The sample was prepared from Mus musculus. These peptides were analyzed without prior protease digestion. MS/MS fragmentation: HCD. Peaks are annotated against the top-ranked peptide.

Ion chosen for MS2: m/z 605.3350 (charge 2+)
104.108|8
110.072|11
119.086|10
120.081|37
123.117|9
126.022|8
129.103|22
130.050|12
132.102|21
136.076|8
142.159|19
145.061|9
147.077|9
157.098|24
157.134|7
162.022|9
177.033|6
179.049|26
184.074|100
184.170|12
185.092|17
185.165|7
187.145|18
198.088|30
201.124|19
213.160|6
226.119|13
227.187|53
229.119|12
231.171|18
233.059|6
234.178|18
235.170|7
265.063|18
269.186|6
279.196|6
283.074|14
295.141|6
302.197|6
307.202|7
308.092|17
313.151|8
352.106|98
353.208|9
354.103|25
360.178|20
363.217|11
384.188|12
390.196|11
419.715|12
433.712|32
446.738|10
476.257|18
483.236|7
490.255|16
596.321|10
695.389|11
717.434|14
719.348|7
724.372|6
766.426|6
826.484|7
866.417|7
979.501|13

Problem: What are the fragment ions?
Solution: {"y1 +I": 132.10, "y2 +V": 231.17, "y7": 826.48, "b2 +SP": 185.09, "b3 +Q": 313.15, "b4 +A": 384.19, "b7 +PTH": 719.35, "b7^2": 360.18, "b8 +F": 866.42, "b8^2": 433.71, "b9 +L": 979.50, "b9^2": 490.26, "y2-H2O": 213.16, "b3-H2O": 295.14, "a2": 157.10, "internal PTHF": 483.24, "internal PTHFL": 596.32, "internal PTHFLV": 695.39, "imm H": 110.07, "imm F": 120.08}

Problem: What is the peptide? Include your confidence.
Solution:
  SPQAPTHFLVI [98%]

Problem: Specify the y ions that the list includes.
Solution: y1, y2 and y7.